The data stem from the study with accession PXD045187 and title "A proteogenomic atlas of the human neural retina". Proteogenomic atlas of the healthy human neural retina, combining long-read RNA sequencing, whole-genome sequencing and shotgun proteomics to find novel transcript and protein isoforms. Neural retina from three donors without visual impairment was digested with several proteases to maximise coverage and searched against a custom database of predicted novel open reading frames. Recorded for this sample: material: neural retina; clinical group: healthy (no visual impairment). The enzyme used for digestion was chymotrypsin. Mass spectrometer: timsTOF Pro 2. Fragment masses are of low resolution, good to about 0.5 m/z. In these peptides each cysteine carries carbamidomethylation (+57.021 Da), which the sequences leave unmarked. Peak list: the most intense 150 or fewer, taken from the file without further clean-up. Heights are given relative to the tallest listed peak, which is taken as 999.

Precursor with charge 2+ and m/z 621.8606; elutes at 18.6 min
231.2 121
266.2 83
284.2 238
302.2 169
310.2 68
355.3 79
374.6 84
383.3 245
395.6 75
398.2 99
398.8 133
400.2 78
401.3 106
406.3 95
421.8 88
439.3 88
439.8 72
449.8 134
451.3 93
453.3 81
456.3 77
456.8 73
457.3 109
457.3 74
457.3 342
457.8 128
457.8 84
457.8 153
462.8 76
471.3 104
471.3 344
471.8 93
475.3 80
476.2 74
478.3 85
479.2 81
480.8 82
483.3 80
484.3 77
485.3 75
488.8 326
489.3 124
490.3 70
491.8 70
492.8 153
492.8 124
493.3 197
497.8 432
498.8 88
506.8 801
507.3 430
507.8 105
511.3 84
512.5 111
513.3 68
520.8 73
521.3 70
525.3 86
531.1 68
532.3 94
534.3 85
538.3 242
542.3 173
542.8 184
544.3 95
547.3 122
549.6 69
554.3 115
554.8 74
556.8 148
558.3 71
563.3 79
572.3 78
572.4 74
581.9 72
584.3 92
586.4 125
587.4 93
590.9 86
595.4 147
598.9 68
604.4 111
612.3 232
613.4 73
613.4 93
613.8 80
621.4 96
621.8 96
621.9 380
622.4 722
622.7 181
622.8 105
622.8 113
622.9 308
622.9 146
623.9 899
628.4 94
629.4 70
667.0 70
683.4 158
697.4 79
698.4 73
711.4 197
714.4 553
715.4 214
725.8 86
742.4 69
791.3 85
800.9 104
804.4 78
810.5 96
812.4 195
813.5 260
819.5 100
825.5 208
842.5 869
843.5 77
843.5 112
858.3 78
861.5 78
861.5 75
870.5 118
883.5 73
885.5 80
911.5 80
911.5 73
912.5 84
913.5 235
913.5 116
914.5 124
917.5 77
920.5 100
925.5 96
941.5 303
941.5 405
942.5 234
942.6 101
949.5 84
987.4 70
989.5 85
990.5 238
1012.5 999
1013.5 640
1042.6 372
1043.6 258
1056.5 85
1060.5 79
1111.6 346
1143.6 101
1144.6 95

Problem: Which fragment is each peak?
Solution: {"231.2": "y2", "284.2": "b3-H2O or y3-H2O", "302.2": "y3 or b3", "355.3": "y4-H2O", "383.3": "b4-H2O", "401.3": "b4", "471.3": "y9^2 or b9^2", "506.8": "b10^2", "511.3": "b5-H2O", "572.3": "y11^2", "586.4": "y6", "697.4": "y7-NH3", "714.4": "y7", "715.4": "y7+i", "813.5": "b7", "825.5": "y8-NH3", "842.5": "y8", "843.5": "y8+i", "870.5": "b8", "941.5": "y9", "942.5": "y9+i", "1012.5": "b10", "1013.5": "b10+i", "1042.6": "y10", "1043.6": "y10+i", "1111.6": "b11", "1143.6": "y11"}

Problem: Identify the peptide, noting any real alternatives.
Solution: VTTVQQRGAAVI
Confidence in the match: confident